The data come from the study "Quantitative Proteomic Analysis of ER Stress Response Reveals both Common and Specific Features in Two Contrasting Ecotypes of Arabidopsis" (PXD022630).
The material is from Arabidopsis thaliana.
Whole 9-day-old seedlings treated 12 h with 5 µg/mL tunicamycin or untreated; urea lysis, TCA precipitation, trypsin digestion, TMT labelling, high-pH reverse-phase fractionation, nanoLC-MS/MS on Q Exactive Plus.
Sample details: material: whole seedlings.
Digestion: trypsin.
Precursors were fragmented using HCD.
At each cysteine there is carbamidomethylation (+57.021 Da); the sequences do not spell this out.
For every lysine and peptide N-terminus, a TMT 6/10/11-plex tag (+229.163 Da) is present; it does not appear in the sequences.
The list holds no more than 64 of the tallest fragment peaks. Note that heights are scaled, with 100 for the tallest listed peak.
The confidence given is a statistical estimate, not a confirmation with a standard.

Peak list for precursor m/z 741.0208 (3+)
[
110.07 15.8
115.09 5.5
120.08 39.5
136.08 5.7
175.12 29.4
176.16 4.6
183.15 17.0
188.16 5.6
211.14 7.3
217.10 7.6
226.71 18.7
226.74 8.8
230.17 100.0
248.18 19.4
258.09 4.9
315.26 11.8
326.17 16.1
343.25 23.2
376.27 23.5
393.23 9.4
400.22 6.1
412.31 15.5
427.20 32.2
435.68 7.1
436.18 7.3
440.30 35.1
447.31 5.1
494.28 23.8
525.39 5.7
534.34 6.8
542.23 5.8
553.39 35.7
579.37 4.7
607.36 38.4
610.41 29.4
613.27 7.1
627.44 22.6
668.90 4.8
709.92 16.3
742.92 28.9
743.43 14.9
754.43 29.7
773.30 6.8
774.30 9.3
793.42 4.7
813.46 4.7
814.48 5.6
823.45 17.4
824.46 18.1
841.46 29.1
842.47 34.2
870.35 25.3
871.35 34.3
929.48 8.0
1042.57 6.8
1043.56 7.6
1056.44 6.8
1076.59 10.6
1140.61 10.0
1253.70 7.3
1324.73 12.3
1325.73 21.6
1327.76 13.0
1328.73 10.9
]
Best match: YTIFSPLDGQPCADHDR
ID confidence: 0.99
Other possibilities: none found
Theoretical neutral mass: 2220.0473 Da
Error: -3.0 ppm
Bonds covered: 11 of 16
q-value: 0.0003
Precursor neutral mass: 2220.041 Da
Marked peaks:
230.17 whole tag
120.08 imm F
607.36 b3
427.20 y3
754.43 b4
175.12 y1
841.46 b5
870.35 y7
494.28 b2
824.46 b5-H2O 13C
823.45 b5-H2O
326.17 PLD internal
110.07 imm H
393.23 b1
436.18 y7++ 13C
613.27 y5
435.68 y7++
773.30 y6
542.23 y4
136.08 imm Y
813.46 a5
579.37 a3